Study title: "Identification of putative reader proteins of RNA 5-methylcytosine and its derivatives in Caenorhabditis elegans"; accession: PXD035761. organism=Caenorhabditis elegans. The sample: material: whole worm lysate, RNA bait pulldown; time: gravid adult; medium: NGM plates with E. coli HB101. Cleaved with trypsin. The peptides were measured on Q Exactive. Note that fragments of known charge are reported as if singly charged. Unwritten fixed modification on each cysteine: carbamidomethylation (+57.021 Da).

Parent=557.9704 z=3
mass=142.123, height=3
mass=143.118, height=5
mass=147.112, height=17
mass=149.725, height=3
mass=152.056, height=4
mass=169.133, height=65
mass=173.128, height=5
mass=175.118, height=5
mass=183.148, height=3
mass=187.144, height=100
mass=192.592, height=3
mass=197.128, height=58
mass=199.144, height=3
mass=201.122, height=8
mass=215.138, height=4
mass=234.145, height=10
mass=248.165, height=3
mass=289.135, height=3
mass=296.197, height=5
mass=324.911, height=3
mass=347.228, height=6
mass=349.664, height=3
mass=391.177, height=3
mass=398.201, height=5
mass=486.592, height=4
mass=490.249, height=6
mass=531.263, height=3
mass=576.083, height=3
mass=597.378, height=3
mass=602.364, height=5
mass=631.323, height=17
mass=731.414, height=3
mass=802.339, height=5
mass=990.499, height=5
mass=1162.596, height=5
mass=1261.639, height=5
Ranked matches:
* TIPVVTADYDHIISK, probability 0.99
Calculated mass: 1670.8879 Da
Precursor mass error: +0.9 ppm
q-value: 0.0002
Order not shown by the fragments: T1-I2, P3-V4, D8-D10, H11-I12
Fragment ions: 187.144 -> a2, 197.128 -> b2-H2O, 147.112 -> y1, 631.323 -> y11^2, 234.145 -> y2, 201.122 -> int. VT, 347.228 -> y3, 1162.596 -> y10, 990.499 -> y8, 296.197 -> int. PVV, 173.128 -> int. VT-CO, 1261.639 -> y11, 215.138 -> b2, 486.592 -> y13^3, 597.378 -> y5, 199.144 -> int. VV, 531.263 -> y9^2